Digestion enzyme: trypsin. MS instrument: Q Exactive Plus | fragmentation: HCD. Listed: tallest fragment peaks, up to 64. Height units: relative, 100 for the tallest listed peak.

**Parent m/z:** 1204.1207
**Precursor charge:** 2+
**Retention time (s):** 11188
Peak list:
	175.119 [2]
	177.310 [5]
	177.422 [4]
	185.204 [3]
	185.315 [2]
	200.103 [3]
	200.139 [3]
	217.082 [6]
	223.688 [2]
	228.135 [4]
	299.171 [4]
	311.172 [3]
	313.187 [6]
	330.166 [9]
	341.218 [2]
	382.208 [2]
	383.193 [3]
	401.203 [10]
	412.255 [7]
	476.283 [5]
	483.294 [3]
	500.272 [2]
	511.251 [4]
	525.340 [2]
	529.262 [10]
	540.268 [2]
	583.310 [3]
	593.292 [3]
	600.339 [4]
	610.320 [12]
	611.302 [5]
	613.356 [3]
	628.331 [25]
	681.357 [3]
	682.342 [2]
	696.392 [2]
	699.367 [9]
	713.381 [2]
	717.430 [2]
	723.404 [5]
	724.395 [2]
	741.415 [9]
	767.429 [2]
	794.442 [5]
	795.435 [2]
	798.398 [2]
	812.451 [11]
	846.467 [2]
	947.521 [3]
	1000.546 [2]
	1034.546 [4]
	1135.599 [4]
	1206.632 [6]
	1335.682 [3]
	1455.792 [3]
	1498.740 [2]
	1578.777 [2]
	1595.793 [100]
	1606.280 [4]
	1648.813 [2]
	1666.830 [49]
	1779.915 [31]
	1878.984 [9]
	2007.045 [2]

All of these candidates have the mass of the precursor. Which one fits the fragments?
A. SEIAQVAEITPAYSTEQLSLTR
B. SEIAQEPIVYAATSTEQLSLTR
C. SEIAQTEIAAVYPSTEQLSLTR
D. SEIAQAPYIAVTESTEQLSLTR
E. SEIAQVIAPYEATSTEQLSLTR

Option E. Count the b and y ions that match: 15 for A, 14 for B, 12 for C, 12 for D and 23 for E.

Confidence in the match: high, 99%
Fragment annotation: 175.119 = y1, 200.103 = internal AQ, 200.139 = internal QV-CO, 217.082 = b2, 228.135 = internal QV, 299.171 = internal AQV, 313.187 = internal IAQ, 330.166 = b3, 341.218 = internal QVI, 383.193 = b4-H2O, 401.203 = b4, 412.255 = internal IAQV, 476.283 = y4, 511.251 = b5-H2O, 529.262 = b5, 600.339 = a6, 610.320 = b6-H2O, 611.302 = b6-NH3, 628.331 = b6, 717.430 = y6, 723.404 = b7-H2O, 724.395 = b7-NH3, 741.415 = b7, 794.442 = b8-H2O, 798.398 = y14^2+, 812.451 = b8, 846.467 = y7, 947.521 = y8, 1034.546 = y9, 1135.599 = y10, 1206.632 = y11, 1335.682 = y12, 1498.740 = y13, 1578.777 = y14-NH3, 1595.793 = y14, 1648.813 = y15-H2O, 1666.830 = y15, 1779.915 = y16, 1878.984 = y17, 2007.045 = y18